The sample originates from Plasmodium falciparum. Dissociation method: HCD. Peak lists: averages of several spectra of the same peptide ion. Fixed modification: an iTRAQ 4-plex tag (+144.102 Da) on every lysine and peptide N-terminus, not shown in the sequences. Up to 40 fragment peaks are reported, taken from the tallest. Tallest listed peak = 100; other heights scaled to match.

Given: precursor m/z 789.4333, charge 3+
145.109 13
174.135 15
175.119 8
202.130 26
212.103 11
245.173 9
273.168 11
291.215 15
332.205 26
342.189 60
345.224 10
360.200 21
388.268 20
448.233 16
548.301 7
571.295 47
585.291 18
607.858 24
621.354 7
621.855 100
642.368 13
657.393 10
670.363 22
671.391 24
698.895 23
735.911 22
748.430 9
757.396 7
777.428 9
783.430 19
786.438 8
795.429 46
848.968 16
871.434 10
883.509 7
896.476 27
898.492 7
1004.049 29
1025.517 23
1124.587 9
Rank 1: GASPNVSNVKVETPLHMAAR (prob. 0.99)
Modified residues: only the fixed ones
Chemical formula: C96[13C]6H172N30[15N]2O30S
Cleavages seen: 15 of 19
Order taken from the database: P4-N5, P14-L15, M17-A19
Peak assignments:
175.119 y1
448.233 y4
585.291 y5
795.429 y7
896.476 y8
1025.517 y9
1124.587 y10
698.895 y11^2
748.430 y12^2
848.968 y14^2
1004.049 y17^2
202.130 b1
273.168 b2
360.200 b3
571.295 b5
670.363 b6
757.396 b7
871.434 b8
621.855 b10^2
671.391 b11^2
735.911 b12^2
786.438 b13^2
342.189 b3-H2O
777.428 b13-H2O^2
174.135 a1
245.173 a2
332.205 a3
642.368 a6
783.430 precursor-H2O^3
212.103 int PN
145.109 intact tag